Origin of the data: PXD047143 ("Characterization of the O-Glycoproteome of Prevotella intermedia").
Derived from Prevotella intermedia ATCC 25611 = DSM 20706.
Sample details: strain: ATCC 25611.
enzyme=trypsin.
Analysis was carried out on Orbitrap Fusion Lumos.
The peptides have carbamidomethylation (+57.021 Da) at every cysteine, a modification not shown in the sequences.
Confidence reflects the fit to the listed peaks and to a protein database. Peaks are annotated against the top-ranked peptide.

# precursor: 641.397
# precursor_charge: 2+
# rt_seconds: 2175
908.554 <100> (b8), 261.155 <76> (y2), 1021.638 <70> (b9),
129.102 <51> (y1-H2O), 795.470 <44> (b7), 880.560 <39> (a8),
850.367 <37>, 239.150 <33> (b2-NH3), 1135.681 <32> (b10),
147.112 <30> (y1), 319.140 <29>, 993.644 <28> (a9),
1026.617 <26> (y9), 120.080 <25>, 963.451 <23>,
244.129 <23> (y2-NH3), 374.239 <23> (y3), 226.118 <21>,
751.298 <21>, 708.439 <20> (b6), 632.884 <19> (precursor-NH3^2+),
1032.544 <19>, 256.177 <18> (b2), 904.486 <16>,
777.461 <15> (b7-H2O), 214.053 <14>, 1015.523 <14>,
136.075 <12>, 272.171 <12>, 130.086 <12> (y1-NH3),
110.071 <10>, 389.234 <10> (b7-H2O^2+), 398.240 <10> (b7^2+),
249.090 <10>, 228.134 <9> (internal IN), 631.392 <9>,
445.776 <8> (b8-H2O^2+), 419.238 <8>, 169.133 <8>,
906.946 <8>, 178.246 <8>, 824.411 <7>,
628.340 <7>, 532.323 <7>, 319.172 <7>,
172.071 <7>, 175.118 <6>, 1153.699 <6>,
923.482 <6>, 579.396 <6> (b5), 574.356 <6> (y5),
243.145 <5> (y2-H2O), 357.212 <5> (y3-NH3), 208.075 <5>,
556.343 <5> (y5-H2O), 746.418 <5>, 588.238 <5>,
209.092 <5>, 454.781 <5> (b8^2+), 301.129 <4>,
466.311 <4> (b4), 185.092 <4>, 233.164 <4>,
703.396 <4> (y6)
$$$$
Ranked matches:
  VRPIIESIINK	firm, 99%
Elemental formula: C58H104N16O16
Calculated mass: 1280.7816 Da
Share of listed intensity explained: 65%
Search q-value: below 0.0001
Neutral mass: 1280.779 Da
Further peaks fit a co-eluting peptide: TM[+15.9949]QGTDVLFPR, 2+, precursor 640.82. Ions: 175.12: y1; 249.09: b2; 272.17: y2; 419.24: y3; 532.32: y4; 631.39: y5; 746.42: y6; 904.49: y8; 1032.54: y9